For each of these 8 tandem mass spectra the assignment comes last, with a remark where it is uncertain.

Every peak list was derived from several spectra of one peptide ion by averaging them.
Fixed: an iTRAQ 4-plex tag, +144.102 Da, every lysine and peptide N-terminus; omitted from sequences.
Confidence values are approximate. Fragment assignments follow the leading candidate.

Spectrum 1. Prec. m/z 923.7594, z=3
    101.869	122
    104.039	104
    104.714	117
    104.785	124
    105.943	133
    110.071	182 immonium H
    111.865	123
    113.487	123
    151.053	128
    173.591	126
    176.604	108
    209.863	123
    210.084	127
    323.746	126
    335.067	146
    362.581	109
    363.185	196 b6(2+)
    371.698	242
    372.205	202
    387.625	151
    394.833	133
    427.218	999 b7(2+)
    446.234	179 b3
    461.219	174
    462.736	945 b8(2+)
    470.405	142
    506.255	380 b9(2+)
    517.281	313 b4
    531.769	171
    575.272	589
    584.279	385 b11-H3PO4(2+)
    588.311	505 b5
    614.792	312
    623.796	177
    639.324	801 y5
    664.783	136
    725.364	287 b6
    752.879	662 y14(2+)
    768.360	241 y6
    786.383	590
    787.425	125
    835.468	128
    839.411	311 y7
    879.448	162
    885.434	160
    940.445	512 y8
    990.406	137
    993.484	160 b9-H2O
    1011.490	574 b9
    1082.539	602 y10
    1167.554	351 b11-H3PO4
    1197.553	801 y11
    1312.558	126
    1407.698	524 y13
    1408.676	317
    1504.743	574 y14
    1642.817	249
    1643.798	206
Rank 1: ETAAAHQASSS[Phospho]PPIDAATAEPYGFR
Confidence in the match: 0.70
Competing matches: ETAAAHQAS[Phospho]SSPPIDAATAEPYGFR - 0.15; ETAAAHQASS[Phospho]SPPIDAATAEPYGFR - 0.10

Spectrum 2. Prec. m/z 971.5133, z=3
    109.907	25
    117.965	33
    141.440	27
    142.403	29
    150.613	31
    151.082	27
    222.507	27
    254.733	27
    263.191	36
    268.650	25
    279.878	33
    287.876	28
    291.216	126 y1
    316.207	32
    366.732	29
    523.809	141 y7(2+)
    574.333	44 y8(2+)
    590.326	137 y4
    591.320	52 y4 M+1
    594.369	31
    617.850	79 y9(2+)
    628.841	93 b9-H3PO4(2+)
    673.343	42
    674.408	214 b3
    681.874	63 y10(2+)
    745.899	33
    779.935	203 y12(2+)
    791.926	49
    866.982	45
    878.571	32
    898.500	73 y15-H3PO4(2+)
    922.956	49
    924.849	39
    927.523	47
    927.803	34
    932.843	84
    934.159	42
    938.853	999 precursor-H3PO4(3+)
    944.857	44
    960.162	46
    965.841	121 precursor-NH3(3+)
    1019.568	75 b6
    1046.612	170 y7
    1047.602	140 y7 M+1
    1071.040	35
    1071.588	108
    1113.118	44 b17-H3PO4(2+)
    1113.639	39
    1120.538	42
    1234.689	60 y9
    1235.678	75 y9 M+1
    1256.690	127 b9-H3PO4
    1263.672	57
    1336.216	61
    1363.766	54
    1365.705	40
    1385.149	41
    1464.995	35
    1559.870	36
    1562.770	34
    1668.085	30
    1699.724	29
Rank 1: EQKPFTPAS[Phospho]PVQSTPSKPSDK
Confidence in the match: 0.90

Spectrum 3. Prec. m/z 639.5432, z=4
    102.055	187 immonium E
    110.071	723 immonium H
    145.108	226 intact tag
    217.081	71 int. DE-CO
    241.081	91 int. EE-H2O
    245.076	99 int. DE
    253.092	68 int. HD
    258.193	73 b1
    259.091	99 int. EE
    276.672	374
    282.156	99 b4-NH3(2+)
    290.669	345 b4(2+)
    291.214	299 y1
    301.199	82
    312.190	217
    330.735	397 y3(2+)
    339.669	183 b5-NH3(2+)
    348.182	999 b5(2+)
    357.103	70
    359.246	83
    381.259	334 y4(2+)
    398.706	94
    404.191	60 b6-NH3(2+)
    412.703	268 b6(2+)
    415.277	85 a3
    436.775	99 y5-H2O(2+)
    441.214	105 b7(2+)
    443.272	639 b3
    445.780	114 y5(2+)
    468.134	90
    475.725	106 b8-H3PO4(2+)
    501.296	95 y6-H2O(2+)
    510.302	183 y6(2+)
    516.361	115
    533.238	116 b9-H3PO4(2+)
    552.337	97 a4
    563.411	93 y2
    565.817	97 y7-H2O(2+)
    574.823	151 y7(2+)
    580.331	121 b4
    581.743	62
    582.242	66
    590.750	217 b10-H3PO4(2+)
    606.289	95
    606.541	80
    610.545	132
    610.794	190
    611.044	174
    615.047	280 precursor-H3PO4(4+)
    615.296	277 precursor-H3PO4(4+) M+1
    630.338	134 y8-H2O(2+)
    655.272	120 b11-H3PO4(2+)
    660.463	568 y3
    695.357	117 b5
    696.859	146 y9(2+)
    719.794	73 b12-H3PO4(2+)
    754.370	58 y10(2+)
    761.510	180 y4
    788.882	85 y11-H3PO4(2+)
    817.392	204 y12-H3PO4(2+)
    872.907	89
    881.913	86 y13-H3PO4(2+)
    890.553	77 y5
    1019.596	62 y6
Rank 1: LANHDEGS[Phospho]DDEEEETPKK
Confidence in the match: 0.99

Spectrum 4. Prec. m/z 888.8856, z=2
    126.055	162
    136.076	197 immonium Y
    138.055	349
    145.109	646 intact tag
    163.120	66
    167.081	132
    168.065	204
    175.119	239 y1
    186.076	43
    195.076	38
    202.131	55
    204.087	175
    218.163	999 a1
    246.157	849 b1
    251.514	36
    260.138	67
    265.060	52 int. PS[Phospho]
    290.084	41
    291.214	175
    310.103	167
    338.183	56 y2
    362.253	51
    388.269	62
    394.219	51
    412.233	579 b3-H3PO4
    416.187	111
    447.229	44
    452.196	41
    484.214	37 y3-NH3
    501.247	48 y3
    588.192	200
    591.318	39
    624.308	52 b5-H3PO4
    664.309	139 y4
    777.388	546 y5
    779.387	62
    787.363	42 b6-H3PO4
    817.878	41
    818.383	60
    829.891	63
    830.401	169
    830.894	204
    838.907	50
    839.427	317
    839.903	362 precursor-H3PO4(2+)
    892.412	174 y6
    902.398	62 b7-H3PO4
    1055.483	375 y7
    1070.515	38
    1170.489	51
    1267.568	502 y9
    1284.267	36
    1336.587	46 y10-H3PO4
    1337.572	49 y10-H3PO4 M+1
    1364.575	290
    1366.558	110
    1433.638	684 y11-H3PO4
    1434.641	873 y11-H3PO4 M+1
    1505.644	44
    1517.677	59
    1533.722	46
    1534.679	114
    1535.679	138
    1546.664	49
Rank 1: TPS[Phospho]PDYDLYYYR
Confidence in the match: 0.99

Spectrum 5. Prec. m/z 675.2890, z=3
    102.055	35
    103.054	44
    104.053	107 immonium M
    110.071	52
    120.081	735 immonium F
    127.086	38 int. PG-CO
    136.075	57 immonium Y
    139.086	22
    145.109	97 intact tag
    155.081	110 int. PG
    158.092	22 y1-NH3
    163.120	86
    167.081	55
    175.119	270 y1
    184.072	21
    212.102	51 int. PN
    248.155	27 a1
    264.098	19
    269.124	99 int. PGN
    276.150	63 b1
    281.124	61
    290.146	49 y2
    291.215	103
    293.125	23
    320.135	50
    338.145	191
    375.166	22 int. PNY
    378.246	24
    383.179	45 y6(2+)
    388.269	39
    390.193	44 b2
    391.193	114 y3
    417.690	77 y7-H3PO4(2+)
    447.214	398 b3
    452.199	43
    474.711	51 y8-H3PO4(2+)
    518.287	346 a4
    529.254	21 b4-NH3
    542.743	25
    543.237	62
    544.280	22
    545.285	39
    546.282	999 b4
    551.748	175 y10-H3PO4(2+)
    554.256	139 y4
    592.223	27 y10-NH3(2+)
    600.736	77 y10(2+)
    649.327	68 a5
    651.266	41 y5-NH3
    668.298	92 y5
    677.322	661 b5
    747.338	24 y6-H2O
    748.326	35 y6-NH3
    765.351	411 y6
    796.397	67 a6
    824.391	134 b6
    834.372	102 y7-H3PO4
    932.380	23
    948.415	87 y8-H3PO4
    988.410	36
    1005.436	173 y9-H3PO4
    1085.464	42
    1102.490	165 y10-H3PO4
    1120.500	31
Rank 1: MNGVMFPGNS[Phospho]PNYTDR
Confidence in the match: 0.99

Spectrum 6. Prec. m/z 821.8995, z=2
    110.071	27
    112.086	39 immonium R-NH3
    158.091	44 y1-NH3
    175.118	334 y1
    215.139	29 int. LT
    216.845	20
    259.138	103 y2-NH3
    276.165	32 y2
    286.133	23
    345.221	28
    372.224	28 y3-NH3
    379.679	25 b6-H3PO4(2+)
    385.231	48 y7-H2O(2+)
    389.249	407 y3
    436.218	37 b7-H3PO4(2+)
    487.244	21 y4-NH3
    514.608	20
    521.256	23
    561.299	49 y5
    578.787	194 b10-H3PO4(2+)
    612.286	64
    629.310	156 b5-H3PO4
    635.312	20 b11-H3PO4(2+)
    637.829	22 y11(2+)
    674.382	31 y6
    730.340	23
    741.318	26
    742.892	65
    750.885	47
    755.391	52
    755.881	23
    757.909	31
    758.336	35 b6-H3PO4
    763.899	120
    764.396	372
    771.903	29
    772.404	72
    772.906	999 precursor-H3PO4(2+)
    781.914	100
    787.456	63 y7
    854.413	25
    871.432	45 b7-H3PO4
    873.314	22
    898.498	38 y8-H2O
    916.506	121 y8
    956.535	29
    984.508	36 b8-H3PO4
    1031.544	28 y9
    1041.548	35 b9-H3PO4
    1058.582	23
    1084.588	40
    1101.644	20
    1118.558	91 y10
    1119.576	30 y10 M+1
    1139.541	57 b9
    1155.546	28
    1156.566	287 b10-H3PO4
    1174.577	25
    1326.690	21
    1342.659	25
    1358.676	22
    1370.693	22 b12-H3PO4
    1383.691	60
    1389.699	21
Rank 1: GS[Phospho]RSDELLGDLTR
Confidence in the match: 0.95

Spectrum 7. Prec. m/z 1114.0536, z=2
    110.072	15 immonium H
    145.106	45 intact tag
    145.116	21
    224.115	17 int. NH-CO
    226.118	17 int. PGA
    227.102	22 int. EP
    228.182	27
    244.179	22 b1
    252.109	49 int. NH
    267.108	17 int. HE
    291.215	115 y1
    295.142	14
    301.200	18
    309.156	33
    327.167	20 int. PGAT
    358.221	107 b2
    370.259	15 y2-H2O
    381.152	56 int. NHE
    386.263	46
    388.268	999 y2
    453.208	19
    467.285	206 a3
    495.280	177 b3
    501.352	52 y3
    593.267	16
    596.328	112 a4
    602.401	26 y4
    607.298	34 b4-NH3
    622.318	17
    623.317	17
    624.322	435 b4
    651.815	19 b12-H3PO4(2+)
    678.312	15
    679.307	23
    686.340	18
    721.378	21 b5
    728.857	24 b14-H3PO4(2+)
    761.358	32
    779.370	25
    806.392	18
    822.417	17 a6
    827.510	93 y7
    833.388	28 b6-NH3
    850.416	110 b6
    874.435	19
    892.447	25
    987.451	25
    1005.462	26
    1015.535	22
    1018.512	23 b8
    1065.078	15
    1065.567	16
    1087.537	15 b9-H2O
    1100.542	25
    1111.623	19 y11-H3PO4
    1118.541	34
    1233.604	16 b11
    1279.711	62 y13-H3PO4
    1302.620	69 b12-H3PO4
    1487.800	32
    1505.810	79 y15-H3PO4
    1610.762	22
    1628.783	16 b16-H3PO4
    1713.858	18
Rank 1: VNHEPEPASGAS[Phospho]PGATIPK
Confidence in the match: 0.98

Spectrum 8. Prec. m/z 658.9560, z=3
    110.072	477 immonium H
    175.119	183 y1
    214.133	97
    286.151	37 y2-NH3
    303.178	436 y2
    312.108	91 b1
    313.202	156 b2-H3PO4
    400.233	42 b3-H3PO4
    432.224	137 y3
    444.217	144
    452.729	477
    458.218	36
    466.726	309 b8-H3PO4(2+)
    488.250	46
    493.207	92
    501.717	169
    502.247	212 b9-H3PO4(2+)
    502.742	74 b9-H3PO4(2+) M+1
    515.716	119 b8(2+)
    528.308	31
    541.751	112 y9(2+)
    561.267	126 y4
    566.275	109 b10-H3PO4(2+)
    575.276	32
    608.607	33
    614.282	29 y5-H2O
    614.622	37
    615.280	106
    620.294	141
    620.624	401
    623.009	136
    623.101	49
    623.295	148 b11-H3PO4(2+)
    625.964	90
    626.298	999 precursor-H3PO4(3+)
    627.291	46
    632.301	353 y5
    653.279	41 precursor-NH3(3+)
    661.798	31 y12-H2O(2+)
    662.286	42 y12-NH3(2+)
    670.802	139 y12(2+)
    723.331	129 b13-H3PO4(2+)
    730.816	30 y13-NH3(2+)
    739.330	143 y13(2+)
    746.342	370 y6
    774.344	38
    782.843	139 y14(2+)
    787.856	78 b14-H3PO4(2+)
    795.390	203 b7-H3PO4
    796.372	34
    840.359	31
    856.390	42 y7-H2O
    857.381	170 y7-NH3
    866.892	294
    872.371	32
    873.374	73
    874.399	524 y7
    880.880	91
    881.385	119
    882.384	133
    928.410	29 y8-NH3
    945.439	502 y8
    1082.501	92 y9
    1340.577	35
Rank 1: S[Phospho]VSHGSNHAQNAEEQR
Confidence in the match: 0.99

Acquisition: The specimen is from Mus musculus. Fragmentation method: HCD.